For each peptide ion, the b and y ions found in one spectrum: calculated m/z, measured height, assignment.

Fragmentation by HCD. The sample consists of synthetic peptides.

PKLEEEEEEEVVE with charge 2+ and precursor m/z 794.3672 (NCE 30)
{148.06, 50%} (y1)
{226.15, 17%} (b2)
{247.13, 100%} (y2)
{339.24, 6%} (b3)
{346.20, 4%} (y3)
{468.28, 11%} (b4)
{492.73, 7%} (b8^2+)
{557.25, 28%} (b9^2+)
{597.32, 13%} (b5)
{621.77, 98%} (b10^2+)
{671.31, 24%} (b11^2+)
{726.37, 15%} (b6)
{855.41, 17%} (b7)
{984.45, 19%} (b8)
{1113.49, 24%} (b9)
{1242.54, 70%} (b10)
{1341.61, 56%} (b11)
{1440.67, 4%} (b12)

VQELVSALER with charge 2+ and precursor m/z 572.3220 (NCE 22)
{175.12, 3%} (y1)
{228.13, 68%} (b2)
{304.16, 4%} (y2)
{357.18, 27%} (b3)
{417.25, 4%} (y3)
{470.26, 19%} (b4)
{488.28, 8%} (y4)
{522.79, 18%} (y9^2+)
{569.33, 13%} (b5)
{575.31, 48%} (y5)
{656.36, 3%} (b6)
{674.38, 36%} (y6)
{787.47, 29%} (y7)
{916.51, 100%} (y8)
{1044.57, 1%} (y9)

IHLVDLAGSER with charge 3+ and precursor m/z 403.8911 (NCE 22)
{175.12, 4%} (y1)
{196.10, 2%} (y3^2+)
{224.61, 3%} (y4^2+)
{251.15, 6%} (b2)
{260.13, 8%} (y5^2+)
{289.67, 2%} (b5^2+)
{304.16, 4%} (y2)
{346.21, 3%} (b6^2+)
{364.23, 4%} (b3)
{381.73, 2%} (b7^2+)
{391.19, 11%} (y3)
{448.22, 100%} (y4)
{463.30, 2%} (b4)
{480.26, 6%} (y9^2+)
{519.25, 29%} (y5)
{578.33, 42%} (b5)
{691.41, 47%} (b6)
{762.45, 2%} (b7)

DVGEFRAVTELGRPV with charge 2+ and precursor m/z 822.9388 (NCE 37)
{215.10, 18%} (b2)
{215.14, 74%} (y2)
{272.12, 16%} (b3)
{371.24, 3%} (y3)
{401.17, 8%} (b4)
{428.26, 9%} (y4)
{541.35, 27%} (y5)
{548.24, 2%} (b5)
{549.32, 3%} (y10^2+)
{622.86, 48%} (y11^2+)
{670.39, 8%} (y6)
{704.34, 10%} (b6)
{715.89, 73%} (y13^2+)
{764.40, 4%} (b14^2+)
{765.43, 100%} (y14^2+)
{771.44, 26%} (y7)
{775.37, 3%} (b7)
{870.50, 17%} (y8)
{874.44, 7%} (b8)
{941.54, 30%} (y9)
{975.49, 5%} (b9)
{1104.53, 23%} (b10)
{1217.62, 5%} (b11)
{1274.64, 6%} (b12)

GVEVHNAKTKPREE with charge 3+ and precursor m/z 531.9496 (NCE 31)
{157.10, 19%} (b2)
{286.14, 14%} (b3)
{380.20, 2%} (y6^2+)
{385.21, 1%} (b4)
{444.25, 1%} (y7^2+)
{468.75, 1%} (b9^2+)
{479.77, 1%} (y8^2+)
{522.27, 2%} (b5)
{530.26, 22%} (y4)
{532.80, 6%} (b10^2+)
{536.79, 15%} (y9^2+)
{581.32, 1%} (b11^2+)
{605.32, 46%} (y10^2+)
{654.85, 38%} (y11^2+)
{658.35, 5%} (y5)
{707.35, 2%} (b7)
{719.38, 100%} (y12^2+)
{759.40, 11%} (y6)
{835.44, 1%} (b8)
{887.49, 3%} (y7)
{958.53, 2%} (y8)
{1072.57, 2%} (y9)

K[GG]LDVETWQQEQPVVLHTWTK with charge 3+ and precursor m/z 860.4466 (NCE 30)
{147.11, 6%} (y1)
{248.16, 7%} (y2)
{356.23, 14%} (b2)
{434.24, 9%} (y3)
{442.75, 3%} (y7^2+)
{471.26, 14%} (b3)
{493.75, 5%} (b7^2+)
{535.29, 16%} (y4)
{540.81, 23%} (y9^2+)
{557.78, 5%} (b8^2+)
{570.32, 14%} (b4)
{621.81, 10%} (b9^2+)
{672.35, 22%} (y5)
{686.33, 8%} (b10^2+)
{699.37, 19%} (b5)
{785.43, 22%} (y6)
{800.41, 27%} (b6)
{884.50, 22%} (y7)
{890.46, 4%} (y14^2+)
{940.99, 3%} (y15^2+)
{983.57, 8%} (y8)
{986.49, 22%} (b7)
{1005.51, 6%} (y16^2+)
{1055.04, 3%} (y17^2+)
{1080.62, 100%} (y9)
{1112.56, 9%} (y18^2+)
{1114.55, 18%} (b8)
{1169.10, 3%} (y19^2+)
{1208.68, 9%} (y10)
{1242.61, 5%} (b9)
{1337.72, 10%} (y11)
{1371.65, 5%} (b10)
{1465.78, 6%} (y12)
{1499.71, 3%} (b11)